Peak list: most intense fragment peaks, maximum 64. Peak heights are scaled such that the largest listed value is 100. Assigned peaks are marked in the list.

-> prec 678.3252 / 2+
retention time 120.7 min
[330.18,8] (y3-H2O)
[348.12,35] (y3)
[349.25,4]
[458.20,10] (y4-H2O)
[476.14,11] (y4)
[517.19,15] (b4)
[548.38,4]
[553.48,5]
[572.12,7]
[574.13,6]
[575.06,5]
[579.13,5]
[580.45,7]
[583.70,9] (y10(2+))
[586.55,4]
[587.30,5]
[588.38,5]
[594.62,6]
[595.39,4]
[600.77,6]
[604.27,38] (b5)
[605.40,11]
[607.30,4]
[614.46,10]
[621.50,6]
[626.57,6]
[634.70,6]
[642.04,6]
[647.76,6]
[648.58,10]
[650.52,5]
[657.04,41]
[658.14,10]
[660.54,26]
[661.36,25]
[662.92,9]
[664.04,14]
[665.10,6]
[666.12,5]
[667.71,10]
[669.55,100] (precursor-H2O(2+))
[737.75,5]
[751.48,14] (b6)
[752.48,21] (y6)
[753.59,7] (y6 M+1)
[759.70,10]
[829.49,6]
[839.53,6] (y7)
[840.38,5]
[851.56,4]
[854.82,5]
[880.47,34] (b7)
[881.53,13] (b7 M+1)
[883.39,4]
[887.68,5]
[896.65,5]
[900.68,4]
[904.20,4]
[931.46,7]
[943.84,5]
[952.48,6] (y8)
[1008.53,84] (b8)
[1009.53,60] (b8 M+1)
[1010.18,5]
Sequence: [Carbamyl]-FGRLSFEQPTM (80%)

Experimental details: Source species: Bacillus subtilis subsp. subtilis str. 168. Conditions of this sample: strain: 168 trp+; material: cells; extract: Lys-C digest; method: LTQ Orbitrap Elite, CID. Fragmentation type: CID. Fragment tolerance: 0.5 m/z.